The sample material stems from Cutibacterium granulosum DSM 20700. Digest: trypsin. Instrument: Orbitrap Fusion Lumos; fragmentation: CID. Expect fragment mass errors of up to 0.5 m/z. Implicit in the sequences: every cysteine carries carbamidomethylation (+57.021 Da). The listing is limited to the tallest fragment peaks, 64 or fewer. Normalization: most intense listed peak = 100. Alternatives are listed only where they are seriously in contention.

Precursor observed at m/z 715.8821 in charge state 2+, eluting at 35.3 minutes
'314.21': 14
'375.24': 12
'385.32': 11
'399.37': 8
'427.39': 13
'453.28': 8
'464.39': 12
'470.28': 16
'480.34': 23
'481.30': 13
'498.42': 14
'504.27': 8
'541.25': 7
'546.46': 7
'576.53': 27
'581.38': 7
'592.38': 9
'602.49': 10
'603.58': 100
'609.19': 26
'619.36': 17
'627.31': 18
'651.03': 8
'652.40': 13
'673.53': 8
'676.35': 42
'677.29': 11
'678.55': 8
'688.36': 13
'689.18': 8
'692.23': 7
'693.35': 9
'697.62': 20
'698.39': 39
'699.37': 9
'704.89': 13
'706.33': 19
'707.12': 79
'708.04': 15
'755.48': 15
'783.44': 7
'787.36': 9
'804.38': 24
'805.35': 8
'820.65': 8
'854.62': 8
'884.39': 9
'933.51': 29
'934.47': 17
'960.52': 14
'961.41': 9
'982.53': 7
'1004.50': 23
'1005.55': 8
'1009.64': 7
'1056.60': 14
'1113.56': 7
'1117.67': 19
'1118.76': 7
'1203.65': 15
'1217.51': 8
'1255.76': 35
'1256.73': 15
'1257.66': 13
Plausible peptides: {"TIVLAEQGDETVR": "99%"}
Monoisotopic mass: 1429.7413 Da; Precursor error: +5.8 ppm; Share of listed intensity explained: 42%; Cleavages seen: 8 of 12; Order not shown by the fragments: T1-V3, T11-R13
Interpreted peaks:
b3	314.21
y3	375.24
a4	399.37
b4	427.39
b5-H2O	480.34
b5	498.42
y4	504.27
y5	619.36
b6	627.31
y6	676.35
y6 M+1	677.29
precursor-H2O++	707.12
b7	755.48
y7-NH3	787.36
y7	804.38
y7 M+1	805.35
y8	933.51
y8 M+1	934.47
y9	1004.50
y9 M+1	1005.55
b10	1056.60
y10	1117.67
y10 M+1	1118.76